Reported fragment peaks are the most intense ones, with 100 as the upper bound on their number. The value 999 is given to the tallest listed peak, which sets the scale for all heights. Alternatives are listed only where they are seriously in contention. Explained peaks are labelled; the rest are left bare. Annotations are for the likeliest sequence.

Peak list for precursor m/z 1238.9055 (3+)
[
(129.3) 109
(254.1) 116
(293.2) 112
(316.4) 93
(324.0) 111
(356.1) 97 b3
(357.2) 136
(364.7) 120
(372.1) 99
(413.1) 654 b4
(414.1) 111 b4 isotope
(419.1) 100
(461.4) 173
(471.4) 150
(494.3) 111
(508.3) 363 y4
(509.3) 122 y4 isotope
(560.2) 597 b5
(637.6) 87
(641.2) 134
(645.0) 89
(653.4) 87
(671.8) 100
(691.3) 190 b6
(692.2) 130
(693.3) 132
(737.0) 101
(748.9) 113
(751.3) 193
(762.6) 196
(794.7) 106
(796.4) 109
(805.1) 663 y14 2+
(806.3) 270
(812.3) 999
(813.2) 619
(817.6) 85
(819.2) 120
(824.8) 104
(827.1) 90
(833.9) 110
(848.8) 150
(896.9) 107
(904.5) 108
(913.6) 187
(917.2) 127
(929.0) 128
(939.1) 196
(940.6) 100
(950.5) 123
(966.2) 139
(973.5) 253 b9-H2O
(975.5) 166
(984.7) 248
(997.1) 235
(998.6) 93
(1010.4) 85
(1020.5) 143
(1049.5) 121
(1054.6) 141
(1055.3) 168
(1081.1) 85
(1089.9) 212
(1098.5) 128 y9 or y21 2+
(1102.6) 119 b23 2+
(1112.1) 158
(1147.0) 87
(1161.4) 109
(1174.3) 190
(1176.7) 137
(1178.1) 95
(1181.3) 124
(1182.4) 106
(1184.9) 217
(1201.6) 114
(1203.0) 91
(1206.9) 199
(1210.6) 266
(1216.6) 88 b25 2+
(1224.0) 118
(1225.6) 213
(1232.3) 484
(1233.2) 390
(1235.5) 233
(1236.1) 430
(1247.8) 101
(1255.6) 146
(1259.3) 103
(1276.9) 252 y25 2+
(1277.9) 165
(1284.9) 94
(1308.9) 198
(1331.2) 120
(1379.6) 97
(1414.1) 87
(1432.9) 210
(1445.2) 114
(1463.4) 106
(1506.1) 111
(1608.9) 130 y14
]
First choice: (+27.99)-VIDGFMAQTGDPTGTGSGGSELPDLNAEFNAEPHVR [40%] / other [60%]

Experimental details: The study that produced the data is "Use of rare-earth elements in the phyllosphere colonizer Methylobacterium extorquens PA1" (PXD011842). Species: Methylorubrum extorquens PA1. Sample details: strain: PA1; material: bacterial cells. The protease here was trypsin. The peptide ions were fragmented by HCD; the mass spectrometer was Orbitrap Fusion. Fragment masses are of low resolution, good to about 0.5 m/z.